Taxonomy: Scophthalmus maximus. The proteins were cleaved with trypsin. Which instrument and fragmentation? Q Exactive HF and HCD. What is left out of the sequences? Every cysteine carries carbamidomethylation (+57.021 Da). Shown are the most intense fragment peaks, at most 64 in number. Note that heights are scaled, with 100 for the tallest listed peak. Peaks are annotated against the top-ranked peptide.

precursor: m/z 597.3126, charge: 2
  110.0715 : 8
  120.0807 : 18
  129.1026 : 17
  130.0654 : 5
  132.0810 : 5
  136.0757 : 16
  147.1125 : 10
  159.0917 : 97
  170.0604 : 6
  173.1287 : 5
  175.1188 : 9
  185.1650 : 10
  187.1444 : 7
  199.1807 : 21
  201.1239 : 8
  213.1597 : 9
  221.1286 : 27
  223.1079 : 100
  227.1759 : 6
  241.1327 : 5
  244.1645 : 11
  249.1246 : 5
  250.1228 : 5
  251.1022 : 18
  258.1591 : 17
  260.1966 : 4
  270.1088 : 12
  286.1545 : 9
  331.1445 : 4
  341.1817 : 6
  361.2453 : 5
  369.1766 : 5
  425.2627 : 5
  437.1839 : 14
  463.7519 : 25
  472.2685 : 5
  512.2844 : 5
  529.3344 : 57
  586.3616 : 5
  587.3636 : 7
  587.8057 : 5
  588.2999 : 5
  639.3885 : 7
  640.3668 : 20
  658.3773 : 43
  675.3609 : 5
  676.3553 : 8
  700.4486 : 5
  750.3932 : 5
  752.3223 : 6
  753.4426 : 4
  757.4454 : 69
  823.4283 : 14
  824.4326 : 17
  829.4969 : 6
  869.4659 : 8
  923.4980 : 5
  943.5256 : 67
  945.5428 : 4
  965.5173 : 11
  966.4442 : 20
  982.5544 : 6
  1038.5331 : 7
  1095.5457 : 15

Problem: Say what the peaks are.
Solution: 147.11: y1 +K, 260.20: y2 +I, 361.25: y3 +T, 529.33: y5 +PA, 658.38: y6 +E, 757.45: y7 +V, 943.53: y8 +W, 472.27: y8(2+), 251.10: b2 +SY, 437.18: b3 +W, 129.10: y1-H2O, 640.37: y6-H2O, 463.75: y8-NH3(2+), 223.11: a2, 258.16: WV-CO internal, 286.15: WV internal, 136.08: imm Y, 159.09: imm W

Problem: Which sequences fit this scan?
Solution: SYWVEPATIK
Estimated confidence: 99%